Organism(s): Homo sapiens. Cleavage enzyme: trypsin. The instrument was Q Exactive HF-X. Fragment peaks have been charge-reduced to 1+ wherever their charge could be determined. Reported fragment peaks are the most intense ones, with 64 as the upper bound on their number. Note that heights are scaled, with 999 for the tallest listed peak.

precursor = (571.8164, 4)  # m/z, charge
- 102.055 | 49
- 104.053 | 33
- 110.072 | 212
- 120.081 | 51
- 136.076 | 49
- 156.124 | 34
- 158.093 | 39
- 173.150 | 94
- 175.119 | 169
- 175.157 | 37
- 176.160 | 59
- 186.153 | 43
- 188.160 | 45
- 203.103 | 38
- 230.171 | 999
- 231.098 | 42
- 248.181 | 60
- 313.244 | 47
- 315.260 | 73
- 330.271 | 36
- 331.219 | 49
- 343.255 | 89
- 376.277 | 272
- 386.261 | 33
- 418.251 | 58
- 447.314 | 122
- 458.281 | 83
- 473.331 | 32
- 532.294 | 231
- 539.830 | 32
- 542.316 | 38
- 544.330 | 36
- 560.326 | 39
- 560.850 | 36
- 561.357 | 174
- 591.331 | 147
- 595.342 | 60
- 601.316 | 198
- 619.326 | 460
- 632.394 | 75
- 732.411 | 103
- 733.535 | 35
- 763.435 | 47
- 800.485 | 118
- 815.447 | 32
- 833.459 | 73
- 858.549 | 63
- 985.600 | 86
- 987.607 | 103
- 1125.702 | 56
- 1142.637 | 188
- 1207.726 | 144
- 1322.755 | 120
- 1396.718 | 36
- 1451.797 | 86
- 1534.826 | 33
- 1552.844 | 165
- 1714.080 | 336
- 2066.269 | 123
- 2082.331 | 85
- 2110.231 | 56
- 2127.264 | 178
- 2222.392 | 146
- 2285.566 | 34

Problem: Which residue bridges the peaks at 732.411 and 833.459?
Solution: Delta = 101.048; match: threonine (T) (residue mass 101.048).

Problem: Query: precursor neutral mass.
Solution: Applying (m/z − 1.00728) × 4 yields 2283.236 Da.

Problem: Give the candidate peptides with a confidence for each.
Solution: (+229.16)-TSNSLTEDSK(+229.16)MANAK(+229.16)
Confidence: very high

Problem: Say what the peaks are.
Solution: 376.277: y1, 447.314: y2, 561.357: y3, 632.394: y4, 763.435: y5, 560.850: y6 2+, 1207.726: y7, 1322.755: y8, 1451.797: y9, 1552.844: y10, 331.219: b1, 418.251: b2, 532.294: b3, 619.326: b4, 732.411: b5, 833.459: b6, 544.330: y3-NH3, 1534.826: y10-H2O, 601.316: b4-H2O, 815.447: b6-H2O, 591.331: a4, 542.316: internal DSK(+229.16)-H2O, 560.326: internal DSK(+229.16), 102.055: imm(E), 104.053: imm(M), 230.171: cleaved tag